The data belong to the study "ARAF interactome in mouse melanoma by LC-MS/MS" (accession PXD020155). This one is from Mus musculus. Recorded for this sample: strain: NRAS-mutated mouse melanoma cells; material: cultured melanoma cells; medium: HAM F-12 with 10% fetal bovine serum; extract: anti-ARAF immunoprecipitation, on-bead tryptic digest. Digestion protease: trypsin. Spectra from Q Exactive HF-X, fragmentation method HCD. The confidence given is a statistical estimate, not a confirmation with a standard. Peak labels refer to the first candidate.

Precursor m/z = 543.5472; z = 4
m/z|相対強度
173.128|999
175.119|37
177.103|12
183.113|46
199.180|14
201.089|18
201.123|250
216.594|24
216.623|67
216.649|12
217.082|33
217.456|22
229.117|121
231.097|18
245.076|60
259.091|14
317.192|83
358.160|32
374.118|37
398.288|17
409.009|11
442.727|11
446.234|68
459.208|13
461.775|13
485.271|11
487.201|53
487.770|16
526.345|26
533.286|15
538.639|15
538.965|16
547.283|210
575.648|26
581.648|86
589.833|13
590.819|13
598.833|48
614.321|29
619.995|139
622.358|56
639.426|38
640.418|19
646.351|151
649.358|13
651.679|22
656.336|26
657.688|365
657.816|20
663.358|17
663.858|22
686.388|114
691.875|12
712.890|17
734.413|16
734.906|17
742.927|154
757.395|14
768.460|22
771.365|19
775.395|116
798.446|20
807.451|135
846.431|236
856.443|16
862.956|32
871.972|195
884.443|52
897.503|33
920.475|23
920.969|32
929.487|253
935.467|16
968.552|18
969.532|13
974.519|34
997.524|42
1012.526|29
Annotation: 175.12 = y1 +R, 317.19 = y3 +AA, 446.23 = y4 +E, 547.28 = y5 +T, 646.35 = y6 +V, 775.40 = y7 +E, 846.43 = y8 +A, 974.52 = y9 +K, 487.77 = y9^2, 622.36 = y11^2 +RL, 686.39 = y12^2 +Q, 742.93 = y13^2 +L, 807.45 = y14^2 +E, 538.64 = y14^3, 871.97 = y15^2 +E, 581.65 = y15^3, 929.49 = y16^2 +D, 620.00 = y16^3, 657.69 = y17^3 +L, 201.12 = b2 +SI, 734.41 = y13-17^2, 798.45 = y14-18^2, 920.48 = y16-18^2, 920.97 = y16-17^2, 183.11 = b2-18, 590.82 = b10-17^2, 173.13 = a2, 201.09 = internal AE, 217.08 = internal DE-28, 229.12 = internal LD, 231.10 = internal TE, 245.08 = internal DE, 259.09 = internal EE, 358.16 = internal LDE, 374.12 = internal DEE, 398.29 = internal RLK, 459.21 = internal EVTE, 487.20 = internal LDEE, 526.35 = internal QRLK
ID: SILDEELQRLKAEVTEAAR
Estimated confidence: near certain
Modified residues: none | Elemental formula: C92H159N27O33 | Monoisotopic mass: 2170.1594 Da | Bond coverage: 15 of 18 | Neutral mass: 2170.160 Da | Stretches of unproven order: S1-I2, R9-L10